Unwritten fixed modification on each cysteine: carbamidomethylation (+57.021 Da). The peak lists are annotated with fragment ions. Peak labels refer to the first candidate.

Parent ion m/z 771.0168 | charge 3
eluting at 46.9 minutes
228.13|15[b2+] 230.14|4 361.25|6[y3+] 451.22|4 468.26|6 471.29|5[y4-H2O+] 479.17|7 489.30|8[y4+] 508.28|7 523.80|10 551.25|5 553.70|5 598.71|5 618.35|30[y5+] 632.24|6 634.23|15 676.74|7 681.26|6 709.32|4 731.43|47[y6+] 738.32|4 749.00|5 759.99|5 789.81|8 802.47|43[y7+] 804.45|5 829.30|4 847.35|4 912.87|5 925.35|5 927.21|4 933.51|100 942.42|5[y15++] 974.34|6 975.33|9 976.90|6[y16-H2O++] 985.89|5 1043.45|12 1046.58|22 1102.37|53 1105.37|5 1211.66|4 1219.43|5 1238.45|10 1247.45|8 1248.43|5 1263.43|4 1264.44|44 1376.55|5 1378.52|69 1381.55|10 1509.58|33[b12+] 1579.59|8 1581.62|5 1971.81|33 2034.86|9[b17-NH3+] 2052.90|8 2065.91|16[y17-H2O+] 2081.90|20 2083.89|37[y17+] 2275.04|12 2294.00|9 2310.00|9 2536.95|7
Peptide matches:
* VQLSNDFDEYIM(+15.99)AIEQTIK + a calcium ion in place of two protons (+37.947 Da) (site open)	40%
Precursor neutral mass: 2310.029 Da

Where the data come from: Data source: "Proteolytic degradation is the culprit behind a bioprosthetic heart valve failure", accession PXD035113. This sample is of Homo sapiens origin. Digestion enzyme: trypsin. Mass spectrometer used: maXis.